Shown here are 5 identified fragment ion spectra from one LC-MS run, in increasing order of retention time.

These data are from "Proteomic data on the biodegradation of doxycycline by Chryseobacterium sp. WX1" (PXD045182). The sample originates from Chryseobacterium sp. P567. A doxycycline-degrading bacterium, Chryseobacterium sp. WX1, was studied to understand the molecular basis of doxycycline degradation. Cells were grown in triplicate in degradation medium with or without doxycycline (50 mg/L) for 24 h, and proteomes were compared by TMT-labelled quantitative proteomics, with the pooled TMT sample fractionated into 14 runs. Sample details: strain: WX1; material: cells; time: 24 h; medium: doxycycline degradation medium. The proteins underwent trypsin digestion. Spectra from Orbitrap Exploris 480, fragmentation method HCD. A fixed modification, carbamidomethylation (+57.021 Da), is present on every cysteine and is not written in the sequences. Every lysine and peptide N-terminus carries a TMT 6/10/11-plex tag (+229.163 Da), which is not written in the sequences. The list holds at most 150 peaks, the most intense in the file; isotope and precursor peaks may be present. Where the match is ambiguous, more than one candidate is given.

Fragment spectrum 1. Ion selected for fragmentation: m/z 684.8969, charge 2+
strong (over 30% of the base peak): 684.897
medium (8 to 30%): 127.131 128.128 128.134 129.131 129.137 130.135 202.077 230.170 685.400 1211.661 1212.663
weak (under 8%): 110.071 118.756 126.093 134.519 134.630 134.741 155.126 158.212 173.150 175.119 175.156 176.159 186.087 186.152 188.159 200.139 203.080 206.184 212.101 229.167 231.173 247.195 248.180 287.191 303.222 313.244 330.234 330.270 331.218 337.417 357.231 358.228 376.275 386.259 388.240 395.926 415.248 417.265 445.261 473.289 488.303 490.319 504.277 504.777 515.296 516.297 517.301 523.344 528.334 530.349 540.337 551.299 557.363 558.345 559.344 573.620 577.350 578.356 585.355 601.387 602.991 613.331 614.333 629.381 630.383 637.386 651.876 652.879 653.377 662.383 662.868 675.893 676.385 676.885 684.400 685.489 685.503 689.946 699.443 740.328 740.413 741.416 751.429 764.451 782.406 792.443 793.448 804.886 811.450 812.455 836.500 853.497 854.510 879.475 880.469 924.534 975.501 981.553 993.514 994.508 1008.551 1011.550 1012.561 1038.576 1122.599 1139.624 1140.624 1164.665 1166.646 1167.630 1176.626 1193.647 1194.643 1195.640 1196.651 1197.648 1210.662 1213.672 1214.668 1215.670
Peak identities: [(127.13, "tag reporter"), (128.13, "tag reporter"), (128.13, "tag reporter"), (129.13, "tag reporter"), (129.14, "tag reporter"), (130.14, "tag reporter"), (230.17, "tag ion"), (231.17, "tag ion M+1"), (330.23, "a1"), (358.23, "b1"), (376.28, "y1"), (417.27, "a2"), (445.26, "b2"), (473.29, "y2-NH3"), (490.32, "y2"), (530.35, "a3"), (540.34, "b3-H2O"), (558.35, "b3"), (559.34, "b3 M+1"), (577.35, "y3"), (578.36, "y3 M+1"), (601.39, "a4"), (629.38, "b4"), (630.38, "b4 M+1"), (675.89, "precursor-H2O++"), (676.39, "precursor-NH3++"), (676.89, "precursor-NH3++ M+1"), (684.90, "precursor++"), (685.40, "precursor++ M+1"), (740.41, "y4"), (741.42, "y4 M+1"), (764.45, "a5"), (792.44, "b5"), (793.45, "b5 M+1"), (811.45, "y5"), (812.46, "y5 M+1"), (879.48, "b6"), (924.53, "y6"), (975.50, "b7-H2O"), (993.51, "b7")]
Peptide: QSIAYSNK (99%)

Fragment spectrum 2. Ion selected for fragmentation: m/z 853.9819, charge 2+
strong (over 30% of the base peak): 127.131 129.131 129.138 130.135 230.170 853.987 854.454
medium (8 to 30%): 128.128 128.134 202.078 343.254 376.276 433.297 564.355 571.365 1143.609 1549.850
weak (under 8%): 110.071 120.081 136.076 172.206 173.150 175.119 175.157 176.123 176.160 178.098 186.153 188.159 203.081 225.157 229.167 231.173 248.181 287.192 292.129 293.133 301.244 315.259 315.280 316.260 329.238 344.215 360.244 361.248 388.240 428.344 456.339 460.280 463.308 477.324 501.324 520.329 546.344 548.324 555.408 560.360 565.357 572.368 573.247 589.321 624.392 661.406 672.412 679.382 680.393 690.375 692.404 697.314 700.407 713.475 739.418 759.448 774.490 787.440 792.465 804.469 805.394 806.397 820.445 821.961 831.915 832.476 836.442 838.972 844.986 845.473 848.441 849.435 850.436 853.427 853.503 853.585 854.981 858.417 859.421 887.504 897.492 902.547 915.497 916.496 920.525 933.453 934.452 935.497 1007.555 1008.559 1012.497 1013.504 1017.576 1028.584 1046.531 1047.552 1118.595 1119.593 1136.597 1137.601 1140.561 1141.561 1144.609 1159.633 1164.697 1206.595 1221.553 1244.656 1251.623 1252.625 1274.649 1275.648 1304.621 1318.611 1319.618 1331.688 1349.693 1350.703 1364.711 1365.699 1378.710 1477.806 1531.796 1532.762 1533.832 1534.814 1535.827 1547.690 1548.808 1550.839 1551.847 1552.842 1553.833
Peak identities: [(127.13, "tag reporter"), (128.13, "tag reporter"), (128.13, "tag reporter"), (129.13, "tag reporter"), (129.14, "tag reporter"), (130.14, "tag reporter"), (230.17, "tag ion"), (231.17, "tag ion M+1"), (315.26, "a1"), (316.26, "a1 M+1"), (343.25, "b1"), (376.28, "y1"), (428.34, "a2"), (456.34, "b2"), (463.31, "y2"), (546.34, "y3-H2O"), (564.36, "y3"), (565.36, "y3 M+1"), (571.37, "b3"), (572.37, "b3 M+1"), (672.41, "a4"), (679.38, "y4"), (700.41, "b4"), (759.45, "a5"), (787.44, "b5"), (792.47, "y5"), (845.47, "precursor-NH3++"), (853.99, "precursor++"), (887.50, "a6"), (897.49, "b6-H2O"), (915.50, "b6"), (916.50, "b6 M+1"), (920.53, "y6"), (1007.56, "y7"), (1008.56, "y7 M+1"), (1028.58, "b7"), (1118.60, "y8-H2O"), (1119.59, "y8-H2O M+1"), (1136.60, "y8"), (1137.60, "y8 M+1"), (1143.61, "b8"), (1144.61, "b8 M+1"), (1244.66, "b9"), (1251.62, "y9"), (1252.63, "y9 M+1"), (1331.69, "b10"), (1364.71, "y10")]
Peptide: IIDESQLDTSK (99%)

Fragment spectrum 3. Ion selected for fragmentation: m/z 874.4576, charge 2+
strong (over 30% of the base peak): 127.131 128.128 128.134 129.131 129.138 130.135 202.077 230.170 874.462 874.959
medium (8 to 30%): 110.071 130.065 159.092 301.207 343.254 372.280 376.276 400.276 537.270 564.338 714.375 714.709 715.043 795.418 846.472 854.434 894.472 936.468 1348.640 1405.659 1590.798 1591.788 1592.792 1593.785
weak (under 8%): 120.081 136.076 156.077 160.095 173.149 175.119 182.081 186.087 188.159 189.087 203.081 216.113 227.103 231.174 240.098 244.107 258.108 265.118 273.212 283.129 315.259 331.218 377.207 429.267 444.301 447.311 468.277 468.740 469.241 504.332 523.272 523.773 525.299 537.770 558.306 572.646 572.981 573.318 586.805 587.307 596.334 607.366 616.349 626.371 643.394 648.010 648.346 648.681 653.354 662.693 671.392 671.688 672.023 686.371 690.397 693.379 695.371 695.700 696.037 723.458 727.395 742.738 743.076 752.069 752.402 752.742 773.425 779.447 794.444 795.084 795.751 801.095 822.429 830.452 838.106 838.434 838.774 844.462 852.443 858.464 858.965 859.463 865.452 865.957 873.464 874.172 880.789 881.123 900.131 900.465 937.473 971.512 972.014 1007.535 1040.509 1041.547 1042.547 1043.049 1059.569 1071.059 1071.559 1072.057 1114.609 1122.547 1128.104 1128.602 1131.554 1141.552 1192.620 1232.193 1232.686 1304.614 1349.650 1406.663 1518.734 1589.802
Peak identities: [(127.13, "tag reporter"), (128.13, "tag reporter"), (128.13, "tag reporter"), (129.13, "tag reporter"), (129.14, "tag reporter"), (130.14, "tag reporter"), (159.09, "Imm-W"), (160.10, "Imm-W M+1"), (230.17, "tag ion"), (231.17, "tag ion M+1"), (273.21, "a1"), (301.21, "b1"), (372.28, "a2"), (376.28, "y1"), (400.28, "b2"), (468.74, "y6++"), (469.24, "y6++ M+1"), (564.34, "y3"), (626.37, "b4"), (693.38, "y4"), (794.44, "b5-H2O"), (822.43, "y5"), (865.45, "precursor-H2O++"), (865.96, "precursor-H2O++ M+1"), (874.46, "precursor++"), (874.96, "precursor++ M+1"), (936.47, "y6"), (937.47, "y6 M+1"), (1122.55, "y7"), (1348.64, "y9"), (1349.65, "y9 M+1")]
Peptide: AVPEWNEEGMK (99%)

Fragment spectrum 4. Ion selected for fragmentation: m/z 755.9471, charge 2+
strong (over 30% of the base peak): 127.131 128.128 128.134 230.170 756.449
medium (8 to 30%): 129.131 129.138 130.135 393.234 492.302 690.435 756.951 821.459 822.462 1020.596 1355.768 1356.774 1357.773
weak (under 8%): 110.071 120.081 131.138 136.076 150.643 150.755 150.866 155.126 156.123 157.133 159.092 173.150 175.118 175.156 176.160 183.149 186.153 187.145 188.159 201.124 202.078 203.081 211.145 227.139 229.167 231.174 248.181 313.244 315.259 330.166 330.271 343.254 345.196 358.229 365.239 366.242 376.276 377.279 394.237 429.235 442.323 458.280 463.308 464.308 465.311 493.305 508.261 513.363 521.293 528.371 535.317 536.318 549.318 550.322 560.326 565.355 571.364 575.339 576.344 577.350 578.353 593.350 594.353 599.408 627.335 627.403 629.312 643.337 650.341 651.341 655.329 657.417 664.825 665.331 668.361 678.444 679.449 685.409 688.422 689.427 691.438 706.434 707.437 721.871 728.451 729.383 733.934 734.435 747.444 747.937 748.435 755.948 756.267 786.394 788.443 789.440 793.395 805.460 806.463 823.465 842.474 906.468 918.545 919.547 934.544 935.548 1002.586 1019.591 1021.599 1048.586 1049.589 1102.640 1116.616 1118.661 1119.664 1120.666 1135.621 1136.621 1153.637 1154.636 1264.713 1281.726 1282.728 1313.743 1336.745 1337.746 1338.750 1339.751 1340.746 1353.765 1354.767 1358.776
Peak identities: [(127.13, "tag reporter"), (128.13, "tag reporter"), (128.13, "tag reporter"), (129.13, "tag reporter"), (129.14, "tag reporter"), (130.14, "tag reporter"), (131.14, "tag reporter"), (136.08, "Imm-Y"), (201.12, "int. VT"), (230.17, "tag ion"), (231.17, "tag ion M+1"), (330.17, "int. TID"), (365.24, "a1"), (366.24, "a1 M+1"), (376.28, "y1"), (377.28, "y1 M+1"), (393.23, "b1"), (394.24, "b1 M+1"), (429.24, "int. VTID"), (463.31, "y2"), (492.30, "b2"), (493.31, "b2 M+1"), (560.33, "y3-NH3"), (565.36, "a3"), (575.34, "b3-H2O"), (576.34, "b3-H2O M+1"), (577.35, "y3"), (578.35, "y3 M+1"), (593.35, "b3"), (594.35, "b3 M+1"), (678.44, "a4"), (679.45, "a4 M+1"), (688.42, "b4-H2O"), (690.44, "y4"), (691.44, "y4 M+1"), (706.43, "b4"), (755.95, "precursor++"), (805.46, "y5"), (806.46, "y5 M+1"), (821.46, "b5"), (822.46, "b5 M+1"), (823.47, "b5 M+2"), (918.55, "y6"), (919.55, "y6 M+1"), (934.54, "b6"), (1019.59, "y7"), (1020.60, "a7"), (1021.60, "a7 M+1"), (1048.59, "b7"), (1118.66, "y8"), (1135.62, "b8")]
Peptide: YVTIDLNSK (99%)

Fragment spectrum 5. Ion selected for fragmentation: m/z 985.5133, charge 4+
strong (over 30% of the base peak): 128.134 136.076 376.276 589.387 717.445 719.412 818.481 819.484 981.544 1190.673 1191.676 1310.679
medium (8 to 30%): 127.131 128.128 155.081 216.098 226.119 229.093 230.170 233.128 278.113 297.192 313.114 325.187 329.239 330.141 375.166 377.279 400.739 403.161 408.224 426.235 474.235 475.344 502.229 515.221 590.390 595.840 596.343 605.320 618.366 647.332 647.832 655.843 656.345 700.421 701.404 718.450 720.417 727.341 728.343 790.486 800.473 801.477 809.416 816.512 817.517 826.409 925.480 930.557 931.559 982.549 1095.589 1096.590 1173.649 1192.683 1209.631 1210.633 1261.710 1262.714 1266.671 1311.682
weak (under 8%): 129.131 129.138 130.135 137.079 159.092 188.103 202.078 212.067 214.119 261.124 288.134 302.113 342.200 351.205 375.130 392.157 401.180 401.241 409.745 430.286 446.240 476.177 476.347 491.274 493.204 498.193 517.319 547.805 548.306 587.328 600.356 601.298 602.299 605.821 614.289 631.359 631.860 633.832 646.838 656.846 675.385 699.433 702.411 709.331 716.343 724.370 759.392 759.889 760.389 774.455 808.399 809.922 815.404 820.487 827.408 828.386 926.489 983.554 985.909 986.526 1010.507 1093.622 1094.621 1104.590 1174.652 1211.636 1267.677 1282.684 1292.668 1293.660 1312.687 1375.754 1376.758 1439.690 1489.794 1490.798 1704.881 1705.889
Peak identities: [(127.13, "tag reporter"), (128.13, "tag reporter"), (128.13, "tag reporter"), (129.13, "tag reporter"), (129.14, "tag reporter"), (130.14, "tag reporter"), (136.08, "Imm-Y"), (137.08, "Imm-Y M+1"), (155.08, "int. PG"), (159.09, "Imm-W"), (188.10, "int. NT-CO"), (214.12, "int. VN"), (216.10, "int. NT"), (226.12, "int. PGA"), (229.09, "int. NN"), (230.17, "tag ion"), (233.13, "int. PY-CO"), (261.12, "int. PY"), (278.11, "int. YN"), (288.13, "int. TW"), (302.11, "int. WD"), (325.19, "int. PGAV"), (329.24, "b1"), (330.14, "int. NNT"), (375.17, "int. PYN"), (376.28, "y1"), (377.28, "y1 M+1"), (392.16, "int. YNN"), (401.18, "int. WDV"), (403.16, "int. TWD"), (426.24, "int. PGAVT"), (430.29, "b2"), (474.24, "int. PYNV"), (475.34, "y2"), (476.35, "y2 M+1"), (493.20, "int. YNNT"), (502.23, "int. VTWD"), (517.32, "b3"), (587.33, "y8-NH3++"), (589.39, "y3"), (590.39, "y3 M+1"), (595.84, "y8++"), (596.34, "y8++ M+1"), (600.36, "b4-H2O"), (618.37, "b4"), (631.36, "y9++"), (631.86, "y9++ M+1"), (699.43, "y4-H2O"), (700.42, "y4-NH3"), (701.40, "b5-H2O"), (702.41, "b5-H2O M+1"), (717.45, "y4"), (718.45, "y4 M+1"), (719.41, "b5"), (720.42, "b5 M+1"), (790.49, "a6"), (800.47, "b6-H2O"), (801.48, "b6-H2O M+1"), (816.51, "y5"), (817.52, "y5 M+1"), (818.48, "b6"), (819.48, "b6 M+1"), (820.49, "b6 M+2"), (930.56, "y6"), (931.56, "y6 M+1"), (981.54, "b7"), (982.55, "b7 M+1"), (983.55, "b7 M+2"), (1093.62, "y7"), (1094.62, "y7 M+1"), (1095.59, "b8"), (1096.59, "b8 M+1"), (1173.65, "y8-NH3"), (1174.65, "y8-NH3 M+1"), (1190.67, "y8"), (1191.68, "y8 M+1"), (1192.68, "y8 M+2"), (1209.63, "b9"), (1210.63, "b9 M+1"), (1211.64, "b9 M+2"), (1261.71, "y9"), (1262.71, "y9 M+1"), (1282.68, "a10"), (1292.67, "b10-H2O"), (1293.66, "b10-NH3"), (1310.68, "b10"), (1311.68, "b10 M+1"), (1312.69, "b10 M+2"), (1375.75, "y10"), (1376.76, "y10 M+1"), (1489.79, "y11"), (1490.80, "y11 M+1"), (1704.88, "y13"), (1705.89, "y13 M+1")]
Peptide: VTSTTVYNNTPGAVTWDVVNTNNAPYNVQNVK (99%)